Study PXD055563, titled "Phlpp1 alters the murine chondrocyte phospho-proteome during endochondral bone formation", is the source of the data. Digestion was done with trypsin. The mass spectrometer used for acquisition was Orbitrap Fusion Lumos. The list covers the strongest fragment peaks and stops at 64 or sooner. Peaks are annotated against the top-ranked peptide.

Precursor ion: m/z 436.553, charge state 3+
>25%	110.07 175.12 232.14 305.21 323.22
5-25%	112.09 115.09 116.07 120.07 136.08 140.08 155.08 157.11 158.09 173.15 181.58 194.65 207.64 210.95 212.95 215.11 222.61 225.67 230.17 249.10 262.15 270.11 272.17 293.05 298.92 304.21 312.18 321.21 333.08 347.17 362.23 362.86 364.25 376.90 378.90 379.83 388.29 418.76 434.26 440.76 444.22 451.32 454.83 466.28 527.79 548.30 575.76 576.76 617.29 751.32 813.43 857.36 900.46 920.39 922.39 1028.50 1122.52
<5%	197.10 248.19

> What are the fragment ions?
  305.21 intact tag
  232.14 y2
  175.12 y1
  444.22 y4
  434.26 b1
  158.09 y1-NH3
  112.09 immonium R-NH3
  222.61 y4^2
  157.11 y1-H2O
  347.17 y3
  215.11 y2-NH3
  857.36 y7-NH3
  548.30 b2
  270.11 int. PDG

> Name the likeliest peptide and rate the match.
1) [TMTpro]-ENC[Carbamidomethyl]RPDGR (prob. 0.99)

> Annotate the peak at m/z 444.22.
m/z 444.22 is due to y4, that is, the last 4 residues (PDGR), charge 1+.

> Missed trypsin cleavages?
It has none.